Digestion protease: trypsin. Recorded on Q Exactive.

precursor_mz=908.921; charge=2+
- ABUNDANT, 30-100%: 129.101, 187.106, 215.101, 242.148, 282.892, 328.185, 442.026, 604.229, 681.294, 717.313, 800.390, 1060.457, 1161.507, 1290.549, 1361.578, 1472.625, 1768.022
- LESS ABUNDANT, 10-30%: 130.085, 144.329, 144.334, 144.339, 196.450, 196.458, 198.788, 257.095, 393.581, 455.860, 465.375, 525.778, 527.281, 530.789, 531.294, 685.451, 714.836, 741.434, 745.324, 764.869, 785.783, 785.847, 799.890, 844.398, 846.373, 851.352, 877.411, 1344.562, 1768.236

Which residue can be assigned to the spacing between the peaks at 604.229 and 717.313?
Gap: 113.084 | Match: leucine or isoleucine (L/I) | Residue mass: 113.084

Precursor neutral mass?
M = (m/z − 1.00728) × 2 = 1815.827 Da.

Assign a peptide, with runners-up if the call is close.
DVLQAETSQQLC[Carbamidomethyl]C[Carbamidomethyl]HK
Probability: 0.99

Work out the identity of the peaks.
215.101 → b2+
1361.578 → y11+
1161.507 → y9+
242.148 → LQ internal
1290.549 → y10+
328.185 → b3+
187.106 → a2+
1060.457 → y8+
604.229 → y4+
1472.625 → y12-NH3+
717.313 → y5+
681.294 → y11++
129.101 → y1-H2O+
745.324 → y12++
1344.562 → y11-NH3+
130.085 → y1-NH3+
527.281 → b5+
844.398 → b8+

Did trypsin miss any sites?
None.